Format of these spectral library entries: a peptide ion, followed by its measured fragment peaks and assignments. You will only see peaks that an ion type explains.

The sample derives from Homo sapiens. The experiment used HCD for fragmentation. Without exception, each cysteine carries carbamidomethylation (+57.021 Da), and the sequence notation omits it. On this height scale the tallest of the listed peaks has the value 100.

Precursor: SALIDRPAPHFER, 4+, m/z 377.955
1. 120.081, 9 = immonium F
2. 131.082, 94 = a2
3. 159.077, 20 = b2
4. 175.119, 69 = y1
5. 235.119, 10 = internal PH
6. 244.166, 37 = a3
7. 254.150, 7 = b3-H2O
8. 272.136, 8 = internal DR
9. 294.648, 13 = y4^2
10. 304.161, 12 = y2
11. 337.183, 7 = y8^3
12. 343.174, 13 = y5^2
13. 385.220, 15 = internal IDR
14. 413.218, 15 = y10^3
15. 427.218, 9 = y7^2
16. 440.225, 13 = internal DRPA
17. 450.915, 10 = y11^3
18. 451.229, 67 = y3
19. 498.303, 7 = internal LIDR
20. 505.270, 41 = y8^2
21. 562.784, 51 = y9^2
22. 588.289, 37 = y4
23. 610.808, 8 = y10-NH3^2
24. 619.326, 100 = y10^2
25. 685.343, 26 = y5
26. 853.432, 32 = y7
Probability: 0.99

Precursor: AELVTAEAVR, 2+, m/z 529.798
1. 171.113, 2 = internal AV
2. 173.093, 19 = a2
3. 173.130, 3 = internal VT-CO
4. 175.119, 7 = y1
5. 185.166, 12 = internal LV-CO
6. 201.088, 44 = b2
7. 201.124, 4 = internal VT
8. 213.161, 3 = internal LV
9. 257.163, 2 = y2-NH3
10. 286.176, 4 = a3
11. 314.173, 33 = b3
12. 345.226, 3 = y3
13. 420.752, 3 = y8-H2O^2
14. 474.267, 8 = y4
15. 545.307, 19 = y5
16. 646.354, 100 = y6
17. 727.409, 3 = y7-H2O
18. 745.420, 42 = y7
19. 858.502, 26 = y8
Probability: 0.99

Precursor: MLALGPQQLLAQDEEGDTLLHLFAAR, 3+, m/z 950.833
1. 175.119, 10 = y1
2. 217.137, 47 = a2
3. 226.118, 14 = internal PQ
4. 242.150, 6 = internal QL
5. 245.132, 59 = b2
6. 283.140, 6 = internal GPQ
7. 316.168, 100 = b3
8. 317.195, 6 = y3
9. 354.176, 18 = internal PQQ
10. 355.233, 6 = internal QLL
11. 357.705, 7 = y6^2
12. 401.257, 12 = a4
13. 411.196, 7 = internal GPQQ
14. 429.253, 6 = b4
15. 458.279, 6 = a5
16. 464.261, 30 = y4
17. 467.262, 11 = internal PQQL
18. 486.275, 7 = b5
19. 521.317, 5 = y9^2
20. 577.346, 25 = y5
21. 580.345, 6 = internal PQQLL
22. 607.340, 6 = y11^2
23. 714.403, 44 = y6
24. 736.379, 6 = y13^2
25. 793.889, 10 = y14^2
26. 827.487, 26 = y7
27. 845.776, 12 = y23^3
28. 849.409, 9 = y15-NH3^2
29. 857.923, 11 = y15^2
30. 893.440, 38 = y16^2
31. 940.571, 9 = y8
32. 952.520, 6 = b9
33. 1006.527, 23 = y18^2
34. 1041.620, 21 = y9
35. 1062.047, 11 = y19-NH3^2
36. 1070.553, 13 = y19^2
37. 1126.064, 6 = y20-NH3^2
38. 1156.645, 6 = y10
39. 1174.599, 6 = y21-NH3^2
40. 1183.112, 40 = y21^2
41. 1203.106, 7 = y22-NH3^2
42. 1211.626, 61 = y22^2
43. 1213.662, 23 = y11
44. 1268.169, 12 = y23^2
45. 1303.688, 12 = y24^2
46. 1342.708, 9 = y12
47. 1471.750, 10 = y13
48. 1586.776, 13 = y14
49. 1714.841, 9 = y15
50. 1785.871, 16 = y16
51. 1898.952, 7 = y17
Probability: 0.99

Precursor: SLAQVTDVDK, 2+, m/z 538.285
1. 129.103, 2 = y1-H2O
2. 130.087, 2 = y1-NH3
3. 147.113, 5 = y1
4. 157.134, 2 = internal LA-CO
5. 173.129, 100 = a2
6. 185.129, 2 = internal LA
7. 200.104, 20 = internal AQ
8. 201.124, 52 = b2
9. 217.083, 2 = internal TD
10. 244.130, 2 = y2-H2O
11. 254.150, 3 = b3-H2O
12. 262.141, 11 = y2
13. 272.161, 9 = b3
14. 298.139, 1 = internal VTD-H2O
15. 299.173, 4 = internal AQV
16. 316.151, 4 = internal VTD
17. 361.209, 11 = y3
18. 393.704, 7 = y7-H2O^2
19. 400.219, 6 = b4
20. 402.710, 2 = y7^2
21. 429.715, 2 = y8-NH3^2
22. 431.180, 3 = internal TDVD
23. 438.229, 2 = y8^2
24. 444.208, 1 = internal QVTD
25. 476.236, 10 = y4
26. 559.279, 1 = y5-H2O
27. 577.285, 33 = y5
28. 676.353, 49 = y6
29. 786.402, 5 = y7-H2O
30. 787.387, 19 = y7-NH3
31. 804.411, 17 = y7
32. 857.442, 2 = y8-H2O
33. 875.449, 65 = y8
Probability: 0.99

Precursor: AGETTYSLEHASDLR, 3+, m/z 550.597
1. 110.071, 2 = immonium H
2. 129.066, 19 = b2
3. 136.076, 7 = immonium Y
4. 159.076, 1 = internal AS
5. 173.129, 4 = internal SL-CO
6. 175.120, 5 = y1
7. 185.092, 4 = internal TT-H2O
8. 187.072, 8 = internal GE
9. 201.124, 3 = internal SL
10. 203.103, 2 = internal TT
11. 213.087, 5 = internal ET-H2O
12. 230.114, 3 = a3
13. 231.098, 5 = internal ET
14. 237.123, 4 = y4-NH3^2
15. 258.109, 10 = b3
16. 265.119, 2 = internal TY
17. 270.108, 2 = internal GET-H2O
18. 271.177, 2 = y2-NH3
19. 288.118, 4 = internal GET
20. 288.203, 100 = y2
21. 316.151, 2 = internal SDL
22. 341.146, 3 = b4-H2O
23. 349.684, 2 = y6^2
24. 359.156, 5 = b4
25. 411.162, 4 = internal HASD
26. 442.193, 3 = b5-H2O
27. 490.263, 5 = y4
28. 514.263, 7 = y9^2
29. 561.301, 11 = y5
30. 595.796, 7 = y10^2
31. 646.318, 6 = y11^2
32. 696.841, 9 = y12^2
33. 698.358, 11 = y6
34. 761.367, 2 = y13^2
35. 789.877, 3 = y14^2
36. 827.400, 7 = y7
37. 940.484, 4 = y8
38. 1027.517, 5 = y9
Probability: 0.99

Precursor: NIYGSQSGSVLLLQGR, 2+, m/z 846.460
1. 136.076, 25 = immonium Y
2. 175.119, 10 = y1
3. 200.140, 84 = a2
4. 221.092, 5 = internal YG
5. 228.135, 52 = b2
6. 232.141, 47 = y2
7. 308.125, 3 = internal YGS
8. 342.190, 5 = y3-H2O
9. 343.174, 3 = y3-NH3
10. 360.200, 76 = y3
11. 373.189, 6 = b3-H2O
12. 391.199, 43 = b3
13. 420.226, 3 = a4
14. 436.185, 12 = internal YGSQ
15. 448.221, 9 = b4
16. 473.284, 100 = y4
17. 517.242, 5 = b5-H2O
18. 518.223, 3 = b5-NH3
19. 535.253, 6 = b5
20. 586.368, 68 = y5
21. 645.300, 6 = b6-H2O
22. 646.285, 5 = b6-NH3
23. 663.311, 8 = b6
24. 699.452, 69 = y6
25. 723.893, 10 = y14-H2O^2
26. 732.333, 6 = b7-H2O
27. 732.892, 17 = y14^2
28. 750.343, 11 = b7
29. 798.521, 27 = y7
30. 885.553, 24 = y8
31. 942.574, 64 = y9
32. 1029.609, 67 = y10
33. 1088.547, 5 = b11-H2O
34. 1157.663, 26 = y11
35. 1201.618, 3 = b12-H2O
36. 1202.616, 3 = b12-NH3
37. 1219.638, 6 = b12
38. 1244.694, 20 = y12
39. 1283.715, 5 = y13-H2O
40. 1284.699, 7 = y13-NH3
41. 1301.720, 50 = y13
42. 1464.782, 25 = y14
Probability: 0.99